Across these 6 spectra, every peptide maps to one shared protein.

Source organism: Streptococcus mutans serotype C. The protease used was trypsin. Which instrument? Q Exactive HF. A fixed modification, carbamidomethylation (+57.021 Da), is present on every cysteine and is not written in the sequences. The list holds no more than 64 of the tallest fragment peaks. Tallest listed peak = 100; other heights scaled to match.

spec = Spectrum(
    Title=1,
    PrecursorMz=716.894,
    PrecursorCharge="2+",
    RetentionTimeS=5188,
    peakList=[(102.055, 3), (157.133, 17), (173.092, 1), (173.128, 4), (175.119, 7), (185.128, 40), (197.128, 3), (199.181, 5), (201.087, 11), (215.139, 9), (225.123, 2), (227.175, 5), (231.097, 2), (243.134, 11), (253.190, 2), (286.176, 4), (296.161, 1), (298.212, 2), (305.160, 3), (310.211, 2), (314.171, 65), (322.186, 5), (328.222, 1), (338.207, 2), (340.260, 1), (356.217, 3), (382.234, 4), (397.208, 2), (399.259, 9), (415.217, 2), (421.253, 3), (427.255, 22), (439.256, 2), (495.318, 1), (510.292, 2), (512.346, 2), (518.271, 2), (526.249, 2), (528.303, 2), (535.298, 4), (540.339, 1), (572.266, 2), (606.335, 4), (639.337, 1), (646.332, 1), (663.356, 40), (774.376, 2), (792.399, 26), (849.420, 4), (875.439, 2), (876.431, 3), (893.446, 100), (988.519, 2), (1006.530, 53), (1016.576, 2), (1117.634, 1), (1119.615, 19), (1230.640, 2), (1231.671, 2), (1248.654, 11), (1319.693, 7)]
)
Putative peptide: IAELITEGANVFR
Est. probability: 99%
Also possible: none in contention
Explained peaks: immonium E 102.055; a2 157.133; int AE-28 173.092; y1 175.119; b2 185.128; int IT-18 197.128; int LI-28 199.181; int AE 201.087; int IT 215.139; int EL-18 225.123; int LI 227.175; int TE 231.097; int EL 243.134; a3 286.176; b3-18 296.161; y2-17 305.160; int LIT-18 310.211; b3 314.171; y2 322.186; int LIT 328.222; int ELI-18 338.207; int ELI 356.217; a4 399.259; y3 421.253; b4 427.255; a5 512.346; y4-17 518.271; y4 535.298; b5 540.339; y5 606.335; y6-17 646.332; y6 663.356; y7 792.399; y8-18 875.439; y8 893.446; y9-18 988.519; y9 1006.530; y10 1119.615; y11-18 1230.640; y11 1248.654; y12 1319.693

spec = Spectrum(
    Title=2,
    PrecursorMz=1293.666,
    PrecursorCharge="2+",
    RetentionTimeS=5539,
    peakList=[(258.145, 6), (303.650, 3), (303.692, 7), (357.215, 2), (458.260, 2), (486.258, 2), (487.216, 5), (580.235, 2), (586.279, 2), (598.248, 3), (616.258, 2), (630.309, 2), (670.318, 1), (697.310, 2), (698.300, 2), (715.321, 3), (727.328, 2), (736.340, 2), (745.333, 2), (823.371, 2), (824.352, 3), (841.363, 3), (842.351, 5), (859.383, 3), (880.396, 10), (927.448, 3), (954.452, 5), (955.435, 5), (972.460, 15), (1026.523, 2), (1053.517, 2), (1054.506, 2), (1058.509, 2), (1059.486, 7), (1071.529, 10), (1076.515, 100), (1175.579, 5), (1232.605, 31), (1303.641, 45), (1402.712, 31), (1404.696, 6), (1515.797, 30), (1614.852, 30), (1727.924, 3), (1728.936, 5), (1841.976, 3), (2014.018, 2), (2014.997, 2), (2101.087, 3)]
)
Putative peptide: SGLVESGDNIVIVAGVPVGSGGTNTMR
Est. probability: 99%
Also possible: none in contention
Explained peaks: b3 258.145; b4 357.215; a5 458.260; b5 486.258; b7 630.309; b8-18 727.328; y7 736.340; b8 745.333; y8 823.371; b9-18 841.363; b9-17 842.351; b9 859.383; y9 880.396; b10-18 954.452; b10-17 955.435; b10 972.460; b11-18 1053.517; b11-17 1054.506; y11-18 1058.509; y11-17 1059.486; b11 1071.529; y11 1076.515; y12 1175.579; y13 1232.605; y14 1303.641; y15 1402.712; y16 1515.797; y17 1614.852; y18 1727.924; y18+i 1728.936; y19 1841.976; y21 2014.018; y22 2101.087

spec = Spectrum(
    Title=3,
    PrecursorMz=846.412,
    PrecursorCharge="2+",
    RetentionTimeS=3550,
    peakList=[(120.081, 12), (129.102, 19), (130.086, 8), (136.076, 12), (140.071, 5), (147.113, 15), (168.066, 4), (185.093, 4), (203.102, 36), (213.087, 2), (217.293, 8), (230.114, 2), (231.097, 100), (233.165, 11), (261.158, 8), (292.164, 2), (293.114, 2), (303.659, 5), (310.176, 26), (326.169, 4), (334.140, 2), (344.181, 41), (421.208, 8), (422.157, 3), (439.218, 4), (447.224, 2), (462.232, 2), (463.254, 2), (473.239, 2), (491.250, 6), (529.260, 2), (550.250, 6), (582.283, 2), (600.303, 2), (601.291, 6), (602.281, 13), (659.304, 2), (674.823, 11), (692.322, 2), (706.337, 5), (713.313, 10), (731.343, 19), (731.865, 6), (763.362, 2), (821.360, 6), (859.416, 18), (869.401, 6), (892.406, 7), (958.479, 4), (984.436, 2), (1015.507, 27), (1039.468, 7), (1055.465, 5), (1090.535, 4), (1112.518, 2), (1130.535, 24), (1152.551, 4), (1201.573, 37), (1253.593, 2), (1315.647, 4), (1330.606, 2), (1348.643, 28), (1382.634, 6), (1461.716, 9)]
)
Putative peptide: TELFADGVKEYEYK
Est. probability: 99%
Also possible: none in contention
Explained peaks: immonium F 120.081; y1-18 129.102; y1-17 130.086; immonium Y 136.076; y1 147.113; a2 203.102; b2-18 213.087; b2 231.097; int LF-28 233.165; int LF 261.158; y2-18 292.164; int EY 293.114; y2 310.176; b3-18 326.169; int FAD 334.140; b3 344.181; y3-18 421.208; int EYE 422.157; y3 439.218; int LFAD 447.224; a4 463.254; b4-18 473.239; b4 491.250; int KEYE 550.250; y10^2 601.291; y4 602.281; b6-18 659.304; y11^2 674.823; y5-18 713.313; y6 859.416; y7 958.479; y8 1015.507; b10 1090.535; y9-18 1112.518; y9 1130.535; y10 1201.573; b11 1253.593; y11 1348.643; b12 1382.634; y12 1461.716

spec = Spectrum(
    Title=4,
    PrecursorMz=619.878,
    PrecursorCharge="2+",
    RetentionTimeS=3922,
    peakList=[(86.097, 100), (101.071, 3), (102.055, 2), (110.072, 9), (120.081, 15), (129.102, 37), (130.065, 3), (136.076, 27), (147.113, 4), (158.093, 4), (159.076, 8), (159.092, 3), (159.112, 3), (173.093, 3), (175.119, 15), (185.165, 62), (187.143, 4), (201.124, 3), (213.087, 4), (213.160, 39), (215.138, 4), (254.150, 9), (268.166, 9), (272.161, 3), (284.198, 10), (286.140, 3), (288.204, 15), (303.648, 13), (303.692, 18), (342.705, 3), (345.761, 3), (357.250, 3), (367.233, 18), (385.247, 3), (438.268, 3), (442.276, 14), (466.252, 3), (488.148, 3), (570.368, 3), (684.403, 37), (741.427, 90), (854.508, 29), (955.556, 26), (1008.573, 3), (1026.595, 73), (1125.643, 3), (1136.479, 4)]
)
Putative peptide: IVATLGPAVEIR
Est. probability: 99%
Also possible: none in contention
Explained peaks: immonium L/I 86.097; immonium E 102.055; y1-17 158.093; int AT 173.093; y1 175.119; a2 185.165; int TL-28 187.143; b2 213.160; int TL 215.138; int VAT-18 254.150; int LGP 268.166; int VAT 272.161; b3 284.198; y2 288.204; y6^2 342.705; a4 357.250; b4-18 367.233; b4 385.247; y6 684.403; y7 741.427; y8 854.508; y9 955.556; y10-18 1008.573; y10 1026.595

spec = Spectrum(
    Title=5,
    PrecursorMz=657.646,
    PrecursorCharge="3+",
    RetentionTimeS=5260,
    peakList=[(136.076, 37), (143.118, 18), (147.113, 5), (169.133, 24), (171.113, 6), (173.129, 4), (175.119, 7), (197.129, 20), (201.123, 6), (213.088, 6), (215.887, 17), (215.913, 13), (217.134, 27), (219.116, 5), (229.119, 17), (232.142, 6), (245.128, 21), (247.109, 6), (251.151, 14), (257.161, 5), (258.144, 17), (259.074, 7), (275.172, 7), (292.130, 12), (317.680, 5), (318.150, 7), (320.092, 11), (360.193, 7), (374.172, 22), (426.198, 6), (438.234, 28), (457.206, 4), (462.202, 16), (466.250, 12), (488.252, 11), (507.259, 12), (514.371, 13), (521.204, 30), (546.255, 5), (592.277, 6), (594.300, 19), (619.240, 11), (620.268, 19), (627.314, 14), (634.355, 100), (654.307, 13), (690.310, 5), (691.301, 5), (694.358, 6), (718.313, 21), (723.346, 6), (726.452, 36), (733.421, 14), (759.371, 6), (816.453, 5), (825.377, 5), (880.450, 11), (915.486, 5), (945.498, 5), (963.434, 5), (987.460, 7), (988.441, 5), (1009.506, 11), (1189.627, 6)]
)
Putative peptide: GDM(ox)GIEVPFEM(ox)VPVYQK
Est. probability: 99%
Also possible: none in contention
Explained peaks: immonium Y 136.076; y1 147.113; y2-18 257.161; y2-17 258.144; y2 275.172; y5^2 317.680; int M(ox)GI 318.150; b3 320.092; int PVY 360.193; int PFE 374.172; b5-64 426.198; y3 438.234; int PVYQ 488.252; int PFEM(ox) 521.204; b6 619.240; y10^2 627.314; y5 634.355; b7-64 654.307; a7 690.310; b7 718.313; y6 733.421; y7 880.450; y8-64 945.498; y8 1009.506; y10-64 1189.627

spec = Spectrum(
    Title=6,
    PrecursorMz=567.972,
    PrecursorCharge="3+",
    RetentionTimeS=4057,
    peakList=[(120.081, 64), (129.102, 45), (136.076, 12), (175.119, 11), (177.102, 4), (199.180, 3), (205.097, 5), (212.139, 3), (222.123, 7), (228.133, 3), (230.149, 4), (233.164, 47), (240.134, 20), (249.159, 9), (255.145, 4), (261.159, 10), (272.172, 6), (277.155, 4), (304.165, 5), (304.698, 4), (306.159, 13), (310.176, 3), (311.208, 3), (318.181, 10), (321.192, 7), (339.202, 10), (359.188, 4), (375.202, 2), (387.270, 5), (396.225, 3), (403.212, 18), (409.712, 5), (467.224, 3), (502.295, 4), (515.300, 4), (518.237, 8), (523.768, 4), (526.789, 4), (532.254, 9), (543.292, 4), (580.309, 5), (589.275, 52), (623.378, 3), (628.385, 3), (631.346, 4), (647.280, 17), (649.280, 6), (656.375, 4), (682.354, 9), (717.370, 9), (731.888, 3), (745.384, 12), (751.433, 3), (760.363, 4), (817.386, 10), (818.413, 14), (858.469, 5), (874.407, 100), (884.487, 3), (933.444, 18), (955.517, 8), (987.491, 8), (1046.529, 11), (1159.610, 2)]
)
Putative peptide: (pyro)-QKVGFLLDTKGPEMR
Est. probability: 99%
Also possible: none in contention
Explained peaks: immonium F 120.081; y1 175.119; int GF-28 177.102; int GF 205.097; a2 212.139; b2-18 222.123; int TK 230.149; b2 240.134; int VGF 304.165; y2 306.159; a3 311.208; b3-18 321.192; b3 339.202; y6^2 359.188; b4 396.225; y7^2 409.712; y8^2 467.224; a5 515.300; y9^2 523.768; y4 532.254; b5 543.292; y10^2 580.309; y5 589.275; a6 628.385; b6 656.375; y12^2 682.354; y6 717.370; y13^2 731.888; y7 818.413; b8 884.487; y8 933.444; y9 1046.529; y10 1159.610
Likely also present: FLGGIEDMPR, 2+, precursor 567.78. Ions: b2 261.159; y2 272.172; b3 318.181; b4 375.202; y3 403.212; y4 518.237; y5 647.280; y6 760.363; y7 817.386; y8 874.407; y9 987.491

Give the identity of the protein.
Pyruvate kinase (pyk, A0AAX1K3G1).

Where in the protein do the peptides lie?
IVATLGPAVEIR (7-18), IAELITEGANVFR (42-54), QKVGFLLDTKGPEMR (81-95), TELFADGVKEYEYK (96-109), GDMGIEVPFEMVPVYQK (273-289), SGLVESGDNIVIVAGVPVGSGGTNTMR (469-495).

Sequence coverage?
Coverage by residue: 98 of 500 (20%).